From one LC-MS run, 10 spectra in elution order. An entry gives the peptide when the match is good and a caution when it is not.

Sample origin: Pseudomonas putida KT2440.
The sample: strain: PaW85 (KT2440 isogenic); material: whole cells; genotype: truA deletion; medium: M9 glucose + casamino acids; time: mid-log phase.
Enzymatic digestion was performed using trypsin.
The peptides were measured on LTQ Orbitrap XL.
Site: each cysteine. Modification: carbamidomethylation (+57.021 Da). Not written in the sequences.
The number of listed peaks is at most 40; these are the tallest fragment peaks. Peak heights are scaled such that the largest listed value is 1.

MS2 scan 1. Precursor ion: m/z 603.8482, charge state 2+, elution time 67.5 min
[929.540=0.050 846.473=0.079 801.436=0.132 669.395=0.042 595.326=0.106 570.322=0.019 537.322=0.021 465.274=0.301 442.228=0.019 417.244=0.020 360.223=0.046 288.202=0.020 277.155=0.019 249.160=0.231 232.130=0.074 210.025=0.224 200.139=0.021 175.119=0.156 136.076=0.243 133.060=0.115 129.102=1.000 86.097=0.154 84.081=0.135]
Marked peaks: y1 +N (133.060) | y2 +V (232.130) | y3 +K (360.223) | y8 (801.436) | y9 +K (929.540) | y9²⁺ (465.274) | b2 +YL (277.155) | b8 (846.473) | b10²⁺ +KV (537.322) | a2 (249.160) | internal AK (200.139) | immonium K-NH3 (84.081) | immonium L/I (86.097) | immonium Y (136.076)
Best hit: YLKGELAAKVN selected as M+1, secure, 99%
Mods: none
Intensity explained: 50%

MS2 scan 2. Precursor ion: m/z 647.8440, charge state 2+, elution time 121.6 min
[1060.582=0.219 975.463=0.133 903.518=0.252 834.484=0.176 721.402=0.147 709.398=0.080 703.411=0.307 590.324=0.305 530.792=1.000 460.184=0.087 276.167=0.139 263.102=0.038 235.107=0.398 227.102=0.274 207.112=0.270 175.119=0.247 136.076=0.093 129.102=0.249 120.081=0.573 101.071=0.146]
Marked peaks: y1 +R (175.119) | y2 +T (276.167) | y5 +GKE (590.324) | y6 +I (703.411) | y8 +SI (903.518) | b2 +DF (263.102) | b4-H2O (460.184) | a2 (235.107) | immonium Q (101.071) | immonium F (120.081)
Best hit: DFQSIIGKETR selected as M+1, secure, 98%
Mods: none
Intensity explained: 49%

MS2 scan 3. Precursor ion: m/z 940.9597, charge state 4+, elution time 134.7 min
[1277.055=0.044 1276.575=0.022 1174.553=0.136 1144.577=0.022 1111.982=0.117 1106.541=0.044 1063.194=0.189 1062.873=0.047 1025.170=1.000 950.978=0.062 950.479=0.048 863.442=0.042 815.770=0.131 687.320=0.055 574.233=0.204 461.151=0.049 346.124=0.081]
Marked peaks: y12 (1174.553) | y25³⁺ (863.442) | y30³⁺ (1025.170) | y31³⁺ +I (1062.873) | b5 (574.233) | b6 +I (687.320) | internal TDE (346.124) | internal DTDE (461.151)
Best hit: LDTDEIPSDADLRPGAACKPVQHVAAGSNDAVAGWR selected as M+1, uncertain, 60% / another sequence or form, uncertain, 40%

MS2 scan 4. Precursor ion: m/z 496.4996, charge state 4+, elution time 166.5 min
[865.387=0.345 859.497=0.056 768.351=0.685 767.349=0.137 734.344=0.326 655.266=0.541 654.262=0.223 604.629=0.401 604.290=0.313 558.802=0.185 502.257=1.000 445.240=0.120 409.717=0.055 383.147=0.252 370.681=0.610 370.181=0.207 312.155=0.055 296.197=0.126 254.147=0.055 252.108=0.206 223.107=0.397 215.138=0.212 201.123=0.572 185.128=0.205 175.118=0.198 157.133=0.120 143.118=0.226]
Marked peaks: y1 +R (175.118) | y7²⁺ (409.717) | y8²⁺ +A (445.240) | y9²⁺ +N (502.257) | y10²⁺ +I (558.802) | y15³⁺ (604.290) | b6 (734.344) | b7 +M (865.387) | a2 (143.118) | y15³⁺ iso1 (604.629)
Best hit: GLYREDMINAIEGMGRR selected as M+2, probable, 90%
Mods: none
Intensity explained: 40%

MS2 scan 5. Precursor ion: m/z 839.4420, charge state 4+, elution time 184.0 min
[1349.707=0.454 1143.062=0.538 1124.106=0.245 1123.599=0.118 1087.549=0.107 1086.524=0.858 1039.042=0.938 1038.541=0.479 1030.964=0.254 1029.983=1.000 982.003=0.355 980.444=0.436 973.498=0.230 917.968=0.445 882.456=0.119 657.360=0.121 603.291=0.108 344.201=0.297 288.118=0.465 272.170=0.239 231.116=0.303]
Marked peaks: y15²⁺ (917.968) | y16²⁺ +Q (982.003) | y17²⁺ +I (1038.541) | y19²⁺ +GI (1123.599) | b3 +SEA (288.118) | b6 +IKQ (657.360) | b9 +PAG (882.456) | y16-NH3²⁺ (973.498) | y17²⁺ iso1 (1039.042) | y19²⁺ iso1 (1124.106)
Best hit: SEAIKQPAGPEGIIQMQGVNKWYGQFHVLK selected as M+1, uncertain, 60% / another sequence or form, uncertain, 40%

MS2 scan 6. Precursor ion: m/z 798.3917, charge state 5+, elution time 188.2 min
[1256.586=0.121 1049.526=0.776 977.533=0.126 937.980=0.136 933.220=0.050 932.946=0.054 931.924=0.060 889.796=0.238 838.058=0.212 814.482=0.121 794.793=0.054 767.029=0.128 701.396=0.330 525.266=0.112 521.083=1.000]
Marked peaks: y10 (1049.526) | y10²⁺ (525.266) | y18²⁺ (937.980) | b15²⁺ (931.924) | b21²⁺ (1256.586) | b21³⁺ (838.058) | precursor-NH3⁵⁺ (794.793)
Best hit: MQEHAERFETEIVFDHINAVDLANKPFTLQGDSGK selected as M+1, uncertain, 55% / another sequence or form, uncertain, 45%

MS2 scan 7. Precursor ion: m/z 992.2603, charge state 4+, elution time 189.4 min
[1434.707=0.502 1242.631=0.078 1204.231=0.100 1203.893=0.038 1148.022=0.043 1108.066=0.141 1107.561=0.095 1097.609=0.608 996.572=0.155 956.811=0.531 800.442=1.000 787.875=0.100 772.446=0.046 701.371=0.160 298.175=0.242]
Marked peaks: y20²⁺ (1107.561) | y23²⁺ +GNV (1242.631) | y27²⁺ (1434.707) | y27³⁺ (956.811) | b7 (701.371) | b8 +V (800.442) | b10 +PV (996.572) | b11 +T (1097.609) | a8 (772.446) | internal PVT (298.175) | y20²⁺ iso1 (1108.066)
Best hit: RTMIAAGVPVTPGTEGNVADIHEALSEGDRIGYPVMLK selected as M+1, uncertain, 60% / another sequence or form, uncertain, 40%

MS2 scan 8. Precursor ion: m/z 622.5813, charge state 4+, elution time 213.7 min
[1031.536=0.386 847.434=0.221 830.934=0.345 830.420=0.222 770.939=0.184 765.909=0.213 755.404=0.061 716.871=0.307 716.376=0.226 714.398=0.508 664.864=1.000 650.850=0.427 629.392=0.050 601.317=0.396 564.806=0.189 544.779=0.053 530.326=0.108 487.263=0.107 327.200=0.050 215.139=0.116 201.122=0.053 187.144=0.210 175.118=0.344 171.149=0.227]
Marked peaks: y1 +R (175.118) | y9²⁺ (564.806) | y11²⁺ +SL (664.864) | y12²⁺ +V (714.398) | y13²⁺ +L (770.939)
Best hit: TTLLTDDGELVSLANRELLEQR selected as M+1, probable, 90%
Mods: none
Intensity explained: 37%

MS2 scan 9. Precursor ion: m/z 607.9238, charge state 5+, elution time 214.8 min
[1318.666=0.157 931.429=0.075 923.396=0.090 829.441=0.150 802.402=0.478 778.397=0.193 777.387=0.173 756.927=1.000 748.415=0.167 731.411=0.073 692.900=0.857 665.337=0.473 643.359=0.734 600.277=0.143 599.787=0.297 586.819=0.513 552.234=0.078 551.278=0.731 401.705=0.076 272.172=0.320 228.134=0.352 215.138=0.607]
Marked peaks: y10²⁺ (586.819) | y11²⁺ +L (643.359) | y12²⁺ +V (692.900) | y13²⁺ +Q (756.927) | b2 +TL (215.138) | y13-NH3²⁺ (748.415) | internal QV (228.134)
Best hit: TLIEDGHIPDDTTIQVLTQAREDLIAR selected as M+2, uncertain, 60% / another sequence or form, uncertain, 40%

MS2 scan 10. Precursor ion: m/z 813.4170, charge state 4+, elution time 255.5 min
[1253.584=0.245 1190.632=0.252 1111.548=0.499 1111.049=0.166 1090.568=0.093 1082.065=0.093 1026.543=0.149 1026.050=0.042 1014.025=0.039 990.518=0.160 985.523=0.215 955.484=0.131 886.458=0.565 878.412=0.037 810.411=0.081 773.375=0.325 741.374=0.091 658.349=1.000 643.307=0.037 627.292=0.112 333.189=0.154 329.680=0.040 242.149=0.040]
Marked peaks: y3 +GTR (333.189) | y6 +PID (658.349) | y6²⁺ (329.680) | y7 +D (773.375) | y8 +L (886.458) | y9 +V (985.523) | b7 (810.411) | b12 (1253.584) | b12²⁺ (627.292) | y19-NH3²⁺ (990.518) | internal AGI (242.149)
Best hit: YPEHGILGEEAGIAVGSSPLTWVLDPIDGTR selected as M+1, uncertain, 40% / YPEHGILGEEAGVALGSSPLTWVLDPIDGTR selected as M+1, outside chance, 15% / another sequence or form, uncertain, 45%
Different peptides fit this precursor.